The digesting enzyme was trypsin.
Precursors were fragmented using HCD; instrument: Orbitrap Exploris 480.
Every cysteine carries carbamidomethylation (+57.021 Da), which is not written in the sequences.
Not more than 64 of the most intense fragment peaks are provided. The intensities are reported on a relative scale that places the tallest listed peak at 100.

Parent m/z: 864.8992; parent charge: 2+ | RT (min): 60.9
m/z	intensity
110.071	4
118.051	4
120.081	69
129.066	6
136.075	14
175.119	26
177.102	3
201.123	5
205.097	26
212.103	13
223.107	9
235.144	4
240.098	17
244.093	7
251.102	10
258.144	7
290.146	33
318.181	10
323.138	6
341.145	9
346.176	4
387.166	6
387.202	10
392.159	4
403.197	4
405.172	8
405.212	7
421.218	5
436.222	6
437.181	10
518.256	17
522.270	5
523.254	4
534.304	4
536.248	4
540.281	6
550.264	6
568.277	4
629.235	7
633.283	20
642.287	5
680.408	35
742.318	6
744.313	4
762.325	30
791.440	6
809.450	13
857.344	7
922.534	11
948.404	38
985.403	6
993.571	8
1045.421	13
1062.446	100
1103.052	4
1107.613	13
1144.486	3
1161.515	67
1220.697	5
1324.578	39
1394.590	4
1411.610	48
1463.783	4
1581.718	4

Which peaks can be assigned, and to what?
120.081 [Imm-F], 136.075 [Imm-Y], 175.119 [y1], 177.102 [a2], 201.123 [int. LS], 205.097 [b2], 223.107 [int. SY-28], 251.102 [int. SY], 258.144 [int. GLS], 290.146 [y2], 318.181 [b3], 387.166 [y3-18], 387.202 [b4-18], 405.172 [y3], 405.212 [b4], 518.256 [y4], 540.281 [a5], 550.264 [b5-18], 568.277 [b5], 633.283 [y5], 744.313 [y6-18], 762.325 [y6], 948.404 [y7], 1045.421 [y8-17], 1062.446 [y8], 1144.486 [y9-17], 1161.515 [y9], 1324.578 [y10], 1394.590 [y11-17], 1411.610 [y11], 1581.718 [y13]

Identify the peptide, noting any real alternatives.
FGLSYVNWEDLDDR
Estimated probability: 99%